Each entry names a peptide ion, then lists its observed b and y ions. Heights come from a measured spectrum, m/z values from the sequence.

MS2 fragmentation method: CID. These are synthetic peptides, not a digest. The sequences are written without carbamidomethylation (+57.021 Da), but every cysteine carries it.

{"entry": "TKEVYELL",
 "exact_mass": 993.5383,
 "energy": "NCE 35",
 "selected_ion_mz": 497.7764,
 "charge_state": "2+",
 "Mz": [230.150,245.186,359.193,374.229,375.687,432.229,447.253,458.261,537.292,621.324,636.360,750.367,765.403,863.451],
 "intensity": [13,34,3,22,8,77,1,73,67,36,3,45,25,100],
 "ion": ["b2+","y2+","b3+","y3+","b6++","b7++","y7++","b4+","y4+","b5+","y5+","b6+","y6+","b7+"]}

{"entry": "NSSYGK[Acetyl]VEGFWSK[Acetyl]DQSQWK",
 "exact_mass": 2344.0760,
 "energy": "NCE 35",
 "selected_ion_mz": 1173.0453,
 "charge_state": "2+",
 "Mz": [333.192,461.251,509.199,548.283,617.796,649.296,676.341,679.305,691.330,692.812,719.841,777.865,778.373,784.362,791.368,833.897,899.408,907.416,942.924,947.460,961.474,964.437,1006.953,1028.992,1048.506,1099.993,1111.505,1116.024,1234.585,1297.585,1381.654,1384.617,1438.675,1554.722,1567.718,1666.786,1669.749,1797.808,1836.891,1884.840,1893.913],
 "intensity": [3,6,3,27,3,2,18,14,2,2,2,2,18,2,53,6,3,24,3,34,37,11,1,5,100,5,39,2,76,20,9,5,75,11,49,24,14,4,2,2,7],
 "ion": ["y2+","y3+","b5+","y4+","y9++","b11++","y5+","b6+","y10++","b12++","y11++","b13++","b7+","y12++","y6+","y13++","b15++","b8+","b16++","y15++","y7+","b9+","b17++","y16++","y8+","b18++","b10+","y18++","y9+","b11+","y10+","b12+","y11+","b13+","y12+","y13+","b14+","b15+","y14+","b16+","y15+"]}

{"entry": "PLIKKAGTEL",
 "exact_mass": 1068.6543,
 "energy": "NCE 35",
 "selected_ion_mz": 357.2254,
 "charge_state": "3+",
 "Mz": [132.102,211.144,324.228,405.266,430.266,452.323,469.787,486.808],
 "intensity": [10,9,2,2,7,5,100,8],
 "ion": ["y1+","b2+","b3+","b8++","y8++","b4+","b9++","y9++"]}

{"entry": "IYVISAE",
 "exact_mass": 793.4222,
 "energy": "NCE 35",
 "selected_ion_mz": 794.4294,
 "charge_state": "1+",
 "Mz": [277.155,306.130,376.223,419.214,489.307,518.282,576.339,647.376,681.345],
 "intensity": [22,2,48,30,41,13,19,100,2],
 "ion": ["b2+","y3+","b3+","y4+","b4+","y5+","b5+","b6+","y6+"]}

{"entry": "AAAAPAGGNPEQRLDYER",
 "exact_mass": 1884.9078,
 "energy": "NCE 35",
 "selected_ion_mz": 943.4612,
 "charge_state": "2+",
 "Mz": [467.225,582.252,603.299,652.839,660.321,681.331,688.831,695.336,717.342,791.884,801.387,836.906,851.437,872.424,907.427,979.496,1191.587,1205.591,1304.671,1419.698,1582.761,1601.767,1711.803],
 "intensity": [69,6,3,1,2,2,2,7,6,2,15,11,2,9,8,14,5,5,4,100,2,2,17],
 "ion": ["y3+","y4+","y9++","b14++","y10++","b9+","y11++","y5+","y12++","b16++","y14++","y15++","y6+","y16++","b11+","y7+","b13+","y9+","b14+","b15+","b16+","y14+","b17+"]}

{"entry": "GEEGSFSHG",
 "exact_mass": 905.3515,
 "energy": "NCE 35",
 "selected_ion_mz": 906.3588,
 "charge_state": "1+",
 "Mz": [300.130,316.114,447.199,460.167,534.231,591.252,607.236,694.268,720.295,831.327,849.337],
 "intensity": [11,1,9,3,6,27,2,5,40,100,2],
 "ion": ["y3+","b3+","y4+","b5+","y5+","y6+","b6+","b7+","y7+","b8+","y8+"]}

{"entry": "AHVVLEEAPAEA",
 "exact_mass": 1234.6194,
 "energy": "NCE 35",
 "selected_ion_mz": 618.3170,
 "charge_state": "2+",
 "Mz": [219.098,290.135,308.172,387.187,407.240,458.225,473.753,509.272,520.324,573.793,582.798,587.267,649.367,716.310,778.409,829.394,849.446,946.499,1017.536],
 "intensity": [3,1,2,58,3,15,6,9,9,100,2,7,10,6,15,4,82,2,12],
 "ion": ["y2+","y3+","b3+","y4+","b4+","y5+","b9++","b10++","b5+","b11++","y11++","y6+","b6+","y7+","b7+","y8+","b8+","b9+","b10+"]}